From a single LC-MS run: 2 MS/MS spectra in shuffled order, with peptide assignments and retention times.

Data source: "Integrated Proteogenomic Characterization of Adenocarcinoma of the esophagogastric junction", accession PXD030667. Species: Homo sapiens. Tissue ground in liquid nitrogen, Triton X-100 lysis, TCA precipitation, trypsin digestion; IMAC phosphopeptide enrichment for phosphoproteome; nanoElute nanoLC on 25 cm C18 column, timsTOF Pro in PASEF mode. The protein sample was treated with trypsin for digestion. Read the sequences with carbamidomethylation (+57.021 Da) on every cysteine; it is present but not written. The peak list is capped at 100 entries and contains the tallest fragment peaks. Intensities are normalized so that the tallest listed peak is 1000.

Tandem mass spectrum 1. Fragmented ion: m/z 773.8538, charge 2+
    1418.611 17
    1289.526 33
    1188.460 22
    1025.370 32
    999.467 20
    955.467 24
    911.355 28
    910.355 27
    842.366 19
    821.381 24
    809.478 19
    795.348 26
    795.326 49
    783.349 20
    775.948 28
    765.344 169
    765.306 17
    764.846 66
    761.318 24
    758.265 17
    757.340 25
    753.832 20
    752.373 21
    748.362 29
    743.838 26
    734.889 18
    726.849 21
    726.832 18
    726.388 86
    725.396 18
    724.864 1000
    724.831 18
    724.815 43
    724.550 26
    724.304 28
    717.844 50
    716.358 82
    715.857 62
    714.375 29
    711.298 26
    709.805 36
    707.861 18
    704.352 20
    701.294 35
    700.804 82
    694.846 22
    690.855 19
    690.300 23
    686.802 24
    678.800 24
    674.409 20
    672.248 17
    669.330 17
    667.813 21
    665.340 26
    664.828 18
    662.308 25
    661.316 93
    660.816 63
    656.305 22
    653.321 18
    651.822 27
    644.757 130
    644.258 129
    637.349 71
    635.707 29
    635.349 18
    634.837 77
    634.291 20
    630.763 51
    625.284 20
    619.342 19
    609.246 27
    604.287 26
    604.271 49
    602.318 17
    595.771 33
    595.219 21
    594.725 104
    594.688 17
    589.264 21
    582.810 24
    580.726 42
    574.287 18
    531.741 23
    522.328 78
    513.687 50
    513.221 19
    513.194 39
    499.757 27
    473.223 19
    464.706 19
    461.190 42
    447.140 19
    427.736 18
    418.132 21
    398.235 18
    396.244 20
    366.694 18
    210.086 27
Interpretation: RRT[Phospho]WDDDYVLK 99%
Ion assignments: y4 at 522.328 | y5 at 637.349 | y6 at 752.373 | b5 at 795.326 | b6 at 910.355 | b7 at 1025.370 | b7²⁺ at 513.194 | b8 at 1188.460 | b8²⁺ at 594.725 | b9²⁺ at 644.258 | b10²⁺ at 700.804 | y5-H2O at 619.342 | y9-NH3²⁺ at 609.246 | y10-H2O²⁺ at 686.802 | b3-H3PO4 at 396.244 | b10-H3PO4²⁺ at 651.822 | precursor-H3PO4²⁺ at 724.864 | precursor-H2O²⁺ at 764.846 | precursor-NH3²⁺ at 765.344 | b9²⁺ 13C at 644.757 | b6 13C at 911.355
Elution time: 32.3 minutes

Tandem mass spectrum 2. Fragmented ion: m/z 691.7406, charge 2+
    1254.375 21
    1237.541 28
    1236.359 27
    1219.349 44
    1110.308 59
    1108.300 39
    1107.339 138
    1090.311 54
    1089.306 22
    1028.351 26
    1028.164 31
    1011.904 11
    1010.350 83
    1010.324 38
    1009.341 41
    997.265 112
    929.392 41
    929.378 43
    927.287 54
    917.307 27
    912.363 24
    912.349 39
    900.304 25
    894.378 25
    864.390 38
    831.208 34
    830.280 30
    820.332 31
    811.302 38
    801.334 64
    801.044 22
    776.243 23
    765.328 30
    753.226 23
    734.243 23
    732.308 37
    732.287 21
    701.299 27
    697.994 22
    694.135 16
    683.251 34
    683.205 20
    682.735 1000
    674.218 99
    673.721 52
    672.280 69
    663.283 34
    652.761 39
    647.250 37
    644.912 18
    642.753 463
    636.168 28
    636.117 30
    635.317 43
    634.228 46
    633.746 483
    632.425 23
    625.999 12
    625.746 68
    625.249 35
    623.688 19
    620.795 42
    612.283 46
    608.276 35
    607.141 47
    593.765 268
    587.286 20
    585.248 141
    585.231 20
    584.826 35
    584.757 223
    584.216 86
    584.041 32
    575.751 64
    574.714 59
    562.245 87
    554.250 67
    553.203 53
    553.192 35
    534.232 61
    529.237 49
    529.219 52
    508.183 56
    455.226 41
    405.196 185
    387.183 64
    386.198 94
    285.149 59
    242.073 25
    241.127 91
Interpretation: EKQS[Phospho]S[Phospho]EEEEK 99%
Ion assignments: y3 at 405.196 | y4 at 534.232 | y5 at 663.283 | y6 at 830.280 | y7 at 997.265 | b3 at 386.198 | b4 at 553.203 | b8 at 1107.339 | b9 at 1236.359 | y3-H2O at 387.183 | y6-H3PO4 at 732.308 | y8-NH3 at 1108.300 | b4-H3PO4 at 455.226 | b8-H3PO4 at 1009.341 | b8-H2O at 1089.306 | b8-NH3 at 1090.311 | b9-NH3 at 1219.349 | precursor-H3PO4²⁺ at 642.753 | precursor-H2O²⁺ at 682.735
Elution time: 3.5 minutes